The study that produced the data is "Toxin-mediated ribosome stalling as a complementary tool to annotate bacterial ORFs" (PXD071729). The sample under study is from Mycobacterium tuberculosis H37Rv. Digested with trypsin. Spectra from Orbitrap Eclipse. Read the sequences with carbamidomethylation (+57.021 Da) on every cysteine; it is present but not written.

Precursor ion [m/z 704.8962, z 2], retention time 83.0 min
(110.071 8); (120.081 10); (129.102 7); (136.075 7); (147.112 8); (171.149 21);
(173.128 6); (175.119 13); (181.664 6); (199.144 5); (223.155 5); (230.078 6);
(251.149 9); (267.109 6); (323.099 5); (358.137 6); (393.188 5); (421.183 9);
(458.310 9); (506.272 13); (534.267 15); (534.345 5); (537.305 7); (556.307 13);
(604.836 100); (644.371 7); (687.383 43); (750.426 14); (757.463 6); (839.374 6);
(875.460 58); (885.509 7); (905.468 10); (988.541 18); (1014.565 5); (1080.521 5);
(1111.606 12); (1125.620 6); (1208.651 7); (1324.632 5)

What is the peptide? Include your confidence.
TVPPEQIADLAVR (confidence 99%)

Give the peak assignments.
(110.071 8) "unassigned"; (120.081 10) "unassigned"; (129.102 7) "unassigned"; (136.075 7) "unassigned"; (147.112 8) "unassigned"; (171.149 21) "unassigned";
(173.128 6) "a2"; (175.119 13) "y1"; (181.664 6) "unassigned"; (199.144 5) "unassigned"; (223.155 5) "unassigned"; (230.078 6) "unassigned";
(251.149 9) "unassigned"; (267.109 6) "unassigned"; (323.099 5) "unassigned"; (358.137 6) "unassigned"; (393.188 5) "unassigned"; (421.183 9) "unassigned";
(458.310 9) "y4"; (506.272 13) "unassigned"; (534.267 15) "unassigned"; (534.345 5) "unassigned"; (537.305 7) "unassigned"; (556.307 13) "y10^2";
(604.836 100) "y11^2"; (644.371 7) "y6"; (687.383 43) "unassigned"; (750.426 14) "unassigned"; (757.463 6) "y7"; (839.374 6) "unassigned";
(875.460 58) "unassigned"; (885.509 7) "y8"; (905.468 10) "unassigned"; (988.541 18) "unassigned"; (1014.565 5) "y9"; (1080.521 5) "unassigned";
(1111.606 12) "y10"; (1125.620 6) "unassigned"; (1208.651 7) "y11"; (1324.632 5) "unassigned"
Another precursor seems to contribute: GPEHLPEDLVFR, 2+, precursor 704.87. Ions: b4 421.183, b5 534.267, y7 875.460, y8 988.541